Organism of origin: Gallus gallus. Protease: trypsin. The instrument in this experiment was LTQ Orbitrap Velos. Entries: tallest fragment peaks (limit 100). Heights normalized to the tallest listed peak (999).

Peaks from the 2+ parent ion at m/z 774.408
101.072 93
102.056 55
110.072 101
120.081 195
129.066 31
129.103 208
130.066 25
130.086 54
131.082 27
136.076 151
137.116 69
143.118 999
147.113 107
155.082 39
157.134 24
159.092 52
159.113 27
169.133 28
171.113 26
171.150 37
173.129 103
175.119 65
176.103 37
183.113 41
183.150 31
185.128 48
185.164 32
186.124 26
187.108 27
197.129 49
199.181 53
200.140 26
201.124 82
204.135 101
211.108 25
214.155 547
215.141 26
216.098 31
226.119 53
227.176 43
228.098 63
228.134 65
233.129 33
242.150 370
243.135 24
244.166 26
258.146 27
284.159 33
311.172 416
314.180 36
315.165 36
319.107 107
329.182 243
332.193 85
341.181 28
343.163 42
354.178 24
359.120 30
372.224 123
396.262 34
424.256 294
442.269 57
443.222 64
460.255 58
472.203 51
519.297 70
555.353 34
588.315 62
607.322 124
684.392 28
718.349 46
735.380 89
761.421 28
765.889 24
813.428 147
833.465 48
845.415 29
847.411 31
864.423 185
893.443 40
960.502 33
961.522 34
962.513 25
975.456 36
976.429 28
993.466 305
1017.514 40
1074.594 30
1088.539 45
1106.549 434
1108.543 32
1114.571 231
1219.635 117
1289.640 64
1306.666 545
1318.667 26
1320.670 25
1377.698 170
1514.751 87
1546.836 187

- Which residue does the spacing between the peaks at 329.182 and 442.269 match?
  The match is leucine or isoleucine (L/I): gap 113.087, residue mass 113.084.

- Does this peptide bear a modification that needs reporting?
  Yes. On the peptide: carbamidomethylation on the N-terminus.

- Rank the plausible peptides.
  1) (+57.02)-IASILEEQFQQGK (good)

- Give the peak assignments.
  101.07 = imm(Q) | 102.06 = imm(E) | 120.08 = imm(F) | 129.10 = y1-H2O | 130.09 = y1-NH3 | 143.12 = a1 | 147.11 = y1 | 171.11 = b1 | 173.13 = int SI-CO | 183.11 = int SI-H2O | 186.12 = y2-H2O | 187.11 = y2-NH3 | 199.18 = int IL-CO | 201.12 = int SI | 204.14 = y2 | 214.16 = a2 | 215.14 = int LE-CO | 227.18 = int IL | 242.15 = b2 | 243.14 = int LE | 311.17 = b3-H2O | 314.18 = y3-H2O | 315.17 = y3-NH3 | 329.18 = b3 | 332.19 = y3 | 424.26 = b4-H2O | 442.27 = b4 | 443.22 = y4-NH3 | 460.26 = y4 | 555.35 = b5 | 607.32 = y5 | 684.39 = b6 | 718.35 = y6-NH3 | 735.38 = y6 | 765.89 = p-NH3 2+ | 864.42 = y7 | 975.46 = y8-H2O | 993.47 = y8 | 1088.54 = y9-H2O | 1106.55 = y9 | 1219.64 = y10 | 1289.64 = y11-NH3 | 1306.67 = y11 | 1377.70 = y12

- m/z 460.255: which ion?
  The ion y4 accounts for m/z 460.255: the last 4 residues (QQGK), charge 1+.

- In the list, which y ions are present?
  y1, y2, y3, y4, y5, y6, y7, y8, y9, y10, y11 and y12.